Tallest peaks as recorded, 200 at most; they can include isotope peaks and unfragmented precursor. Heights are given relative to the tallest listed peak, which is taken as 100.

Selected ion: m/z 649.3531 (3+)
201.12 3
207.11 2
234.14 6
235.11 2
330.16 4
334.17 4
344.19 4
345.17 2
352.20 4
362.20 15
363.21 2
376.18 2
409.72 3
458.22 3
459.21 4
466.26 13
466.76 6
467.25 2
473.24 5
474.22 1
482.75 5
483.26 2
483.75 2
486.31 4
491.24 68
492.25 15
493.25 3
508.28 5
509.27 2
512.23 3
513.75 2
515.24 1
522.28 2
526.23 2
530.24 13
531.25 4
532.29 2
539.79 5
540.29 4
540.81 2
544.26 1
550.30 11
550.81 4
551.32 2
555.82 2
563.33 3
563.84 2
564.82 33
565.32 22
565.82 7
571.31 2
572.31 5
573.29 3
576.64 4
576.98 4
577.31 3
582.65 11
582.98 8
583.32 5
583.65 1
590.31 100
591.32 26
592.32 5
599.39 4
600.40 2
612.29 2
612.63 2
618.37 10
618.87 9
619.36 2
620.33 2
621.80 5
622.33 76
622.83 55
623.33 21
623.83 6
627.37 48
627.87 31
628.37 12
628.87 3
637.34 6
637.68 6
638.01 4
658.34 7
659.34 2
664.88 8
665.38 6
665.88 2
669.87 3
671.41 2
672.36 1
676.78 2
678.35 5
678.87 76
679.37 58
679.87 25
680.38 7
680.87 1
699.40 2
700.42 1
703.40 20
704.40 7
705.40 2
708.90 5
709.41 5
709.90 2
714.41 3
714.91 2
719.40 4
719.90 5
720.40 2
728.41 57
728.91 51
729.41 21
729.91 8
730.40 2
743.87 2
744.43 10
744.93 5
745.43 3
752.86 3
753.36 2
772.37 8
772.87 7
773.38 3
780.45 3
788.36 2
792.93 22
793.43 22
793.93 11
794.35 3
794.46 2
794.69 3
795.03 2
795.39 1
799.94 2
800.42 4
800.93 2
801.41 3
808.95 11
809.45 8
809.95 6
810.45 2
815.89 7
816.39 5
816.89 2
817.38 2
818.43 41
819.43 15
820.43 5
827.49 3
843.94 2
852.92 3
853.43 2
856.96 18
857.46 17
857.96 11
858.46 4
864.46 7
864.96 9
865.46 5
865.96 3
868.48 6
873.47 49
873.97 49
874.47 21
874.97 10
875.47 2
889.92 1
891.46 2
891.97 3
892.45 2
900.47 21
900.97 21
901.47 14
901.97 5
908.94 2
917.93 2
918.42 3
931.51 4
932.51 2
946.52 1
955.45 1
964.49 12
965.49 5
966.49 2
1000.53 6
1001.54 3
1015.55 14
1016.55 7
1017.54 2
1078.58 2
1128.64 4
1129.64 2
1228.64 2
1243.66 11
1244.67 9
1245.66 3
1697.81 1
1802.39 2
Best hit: SLEEAKPIFLDIVQ[Deamidated]QSK (near certain)
Chemical formula: C88H144N20O29
Error: -1.7 ppm
Cleavages seen: 14 of 16
Measured neutral mass: 1945.037 Da
Peak assignments:
590.31 y5
678.87 b12^2
622.33 b11^2
491.24 y4
679.37 b12^2 iso1
728.41 b13^2
622.83 b11^2 iso1
728.91 b13^2 iso1
873.97 y15^2 iso1
873.47 y15^2
818.43 y7
564.82 b10^2
591.32 y5 iso1
679.87 b12^2 iso2
792.93 b14^2
565.32 b10^2 iso1
793.43 b14^2 iso1
900.97 b16^2 iso1
623.33 b11^2 iso2
729.41 b13^2 iso2
874.47 y15^2 iso2
900.47 b16^2
703.40 y6
856.96 b15^2
857.46 b15^2 iso1
492.25 y4 iso1
819.43 y7 iso1
362.20 y3
901.47 b16^2 iso2
1015.55 b9
530.24 b5
466.26 y8^2
582.65 y15^3
1243.66 b11
793.93 b14^2 iso2
857.96 b15^2 iso2
808.95 y14^2
874.97 y15^2 iso3
744.43 y13^2
864.96 y15-NH3^2
1244.67 b11 iso1
582.98 y15^3 iso1
809.45 y14^2 iso1
729.91 b13^2 iso3
680.38 b12^2 iso3
704.40 y6 iso1
658.34 b6
1016.55 b9 iso1
565.82 b10^2 iso2
864.46 y15-H2O^2
623.83 b11^2 iso3
234.14 y2
809.95 y14^2 iso2
868.48 b8
466.76 y8^2 iso1
820.43 y7 iso2
572.31 y5-H2O
708.90 y12^2
473.24 y4-H2O
744.93 y13^2 iso1
719.90 b13-H2O^2 iso1
709.41 y12^2 iso1
592.32 y5 iso2
901.97 b16^2 iso3
508.28 b9^2
539.79 y9^2
583.32 y15^3 iso2
865.46 y15-NH3^2 iso1
800.42 y7-H2O
344.19 y3-H2O
931.51 y8
459.21 b4
719.40 b13-H2O^2
540.29 y9^2 iso1
858.46 b15^2 iso3
330.16 b3
531.25 b5 iso1
352.20 y6^2
486.31 internal KPIF
493.25 y4 iso2
891.97 b16-NH3^2
201.12 b2
865.96 y15-NH3^2 iso2
573.29 y5-NH3
745.43 y13^2 iso2
409.72 y7^2
1245.66 b11 iso2
458.22 internal EEAK
669.87 b12-H2O^2
512.23 b5-H2O
555.82 b10-H2O^2
932.51 y8 iso1
363.21 y3 iso1
705.40 y6 iso2
1017.54 b9 iso2
891.46 b16-H2O^2
720.40 b13-H2O^2 iso2
799.94 y14-H2O^2
810.45 y14^2 iso3
376.18 internal FLD
345.17 y3-NH3
1078.58 y9
659.34 b6 iso1
583.65 y15^3 iso3
474.22 y4-NH3

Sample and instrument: The enzyme used for digestion was trypsin. Instrument = LTQ Orbitrap Velos; fragmentation = CID.